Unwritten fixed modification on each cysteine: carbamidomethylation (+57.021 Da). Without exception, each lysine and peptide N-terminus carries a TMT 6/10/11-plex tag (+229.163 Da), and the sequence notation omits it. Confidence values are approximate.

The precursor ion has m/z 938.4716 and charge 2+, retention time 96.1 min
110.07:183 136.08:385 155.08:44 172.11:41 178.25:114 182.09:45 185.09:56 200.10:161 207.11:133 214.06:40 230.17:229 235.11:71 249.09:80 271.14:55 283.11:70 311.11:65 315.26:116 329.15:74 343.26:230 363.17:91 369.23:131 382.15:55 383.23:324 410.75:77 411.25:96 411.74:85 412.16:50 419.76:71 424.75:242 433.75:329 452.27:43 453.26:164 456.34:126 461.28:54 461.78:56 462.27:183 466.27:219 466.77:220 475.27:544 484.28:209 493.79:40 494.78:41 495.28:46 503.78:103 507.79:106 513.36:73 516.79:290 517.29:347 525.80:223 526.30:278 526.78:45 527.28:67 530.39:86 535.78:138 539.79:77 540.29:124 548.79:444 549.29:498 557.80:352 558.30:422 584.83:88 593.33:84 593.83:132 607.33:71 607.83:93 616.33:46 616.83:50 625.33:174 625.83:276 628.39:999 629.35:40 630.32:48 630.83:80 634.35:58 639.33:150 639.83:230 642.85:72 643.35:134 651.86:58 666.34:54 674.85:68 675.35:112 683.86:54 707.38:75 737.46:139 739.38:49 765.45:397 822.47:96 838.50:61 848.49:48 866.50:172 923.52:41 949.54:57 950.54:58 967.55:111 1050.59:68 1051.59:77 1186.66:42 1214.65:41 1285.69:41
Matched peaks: {"y2 +YF": 329.15, "b1 +I": 343.26, "b2 +I": 456.34, "b3 +G": 513.36, "b4 +D": 628.39, "b5 +H": 765.45, "b6 +T": 866.50, "b7 +T": 967.55, "b7²⁺": 484.28, "b8²⁺ +M(ox)": 557.80, "b9²⁺ +Y": 639.33, "b10²⁺ +A": 674.85, "b6-H2O": 848.49, "b7-H2O": 949.54, "b7-H2O²⁺": 475.27, "b8-CH4SO": 1050.59, "b8-H2O²⁺": 548.79, "b9-H2O²⁺": 630.32, "a1": 315.26, "a5": 737.46, "a6": 838.50, "AQA internal": 271.14, "YAQ internal": 363.17, "M(ox)YA internal": 382.15, "TM(ox)Y internal": 412.16, "Imm-H": 110.07, "Imm-Y": 136.08, "tag ion": 230.17, "b8-H2O²⁺+i": 549.29, "b8²⁺+i": 558.30, "b9²⁺+i": 639.83, "b10²⁺+i": 675.35, "b7-H2O+i": 950.54, "b8-CH4SO+i": 1051.59}
Top hit: IIGDHTTM(ox)YAQAYF (confidence 0.99)
Chemical formula: C83[13C]4H127N18[15N]O25S; Calculated monoisotopic mass: 1874.9076 Da; Precursor mass error: +11.2 ppm; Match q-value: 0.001; Precursor neutral mass: 1874.929 Da; Residues the ladder does not order: Q11-A12, Y13-F14

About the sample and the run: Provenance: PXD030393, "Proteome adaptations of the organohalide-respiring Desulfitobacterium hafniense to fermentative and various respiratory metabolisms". The sample was sourced from Desulfitobacterium hafniense DCB-2. Sample details: strain: DCB-2; material: cells; extract: OFF-Gel peptide fraction; fraction: 04. The protease here was trypsin. Instrument: Orbitrap Fusion Lumos; fragmentation: HCD.